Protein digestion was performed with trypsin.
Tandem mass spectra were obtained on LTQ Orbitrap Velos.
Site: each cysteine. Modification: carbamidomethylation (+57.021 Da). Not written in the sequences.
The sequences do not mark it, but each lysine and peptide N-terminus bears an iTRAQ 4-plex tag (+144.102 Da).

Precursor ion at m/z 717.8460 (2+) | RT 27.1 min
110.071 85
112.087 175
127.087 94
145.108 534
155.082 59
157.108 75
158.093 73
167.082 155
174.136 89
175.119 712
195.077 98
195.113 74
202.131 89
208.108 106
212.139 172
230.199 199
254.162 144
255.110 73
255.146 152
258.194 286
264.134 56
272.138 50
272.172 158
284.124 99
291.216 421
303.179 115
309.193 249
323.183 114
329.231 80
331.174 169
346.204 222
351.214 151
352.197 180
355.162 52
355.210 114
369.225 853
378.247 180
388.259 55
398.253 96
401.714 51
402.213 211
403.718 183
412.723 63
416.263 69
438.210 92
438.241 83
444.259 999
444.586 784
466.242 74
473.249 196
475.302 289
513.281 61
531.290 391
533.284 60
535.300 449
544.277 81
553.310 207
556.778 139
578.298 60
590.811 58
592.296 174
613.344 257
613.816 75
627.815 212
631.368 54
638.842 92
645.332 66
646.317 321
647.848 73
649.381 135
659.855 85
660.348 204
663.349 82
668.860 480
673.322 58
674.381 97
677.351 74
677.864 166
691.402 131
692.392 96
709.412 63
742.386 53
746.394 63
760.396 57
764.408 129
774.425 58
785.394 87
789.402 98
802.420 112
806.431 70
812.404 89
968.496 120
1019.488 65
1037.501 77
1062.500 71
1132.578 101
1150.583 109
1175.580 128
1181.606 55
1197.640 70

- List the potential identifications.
  LASDDRPS(ph)PPR
Reliability: confident, 99%

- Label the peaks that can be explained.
  112.087 imm. R-NH3
145.108 cleaved tag
157.108 y1-H2O+
158.093 y1-NH3+
175.119 y1+
230.199 a1+
254.162 y2-H2O+
255.146 y2-NH3+
258.194 b1+
272.172 y2+
329.231 b2+
346.204 y6-H3PO4++
351.214 y3-H2O+
352.197 y3-NH3+
369.225 y3+
398.253 b3-H2O+
401.714 b6++
403.718 y7-H3PO4++
416.263 b3+
513.281 b4-H2O+
531.290 b4+
535.300 y5-H3PO4+
646.317 b5+
668.860 prec-H3PO4++
691.402 y6-H3PO4+
774.425 a6+
785.394 b6-NH3+
802.420 b6+
806.431 y7-H3PO4+
968.496 b8-H3PO4+

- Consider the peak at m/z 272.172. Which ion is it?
  m/z 272.172, ion y2+, the last 2 residues (PR), charge 1+.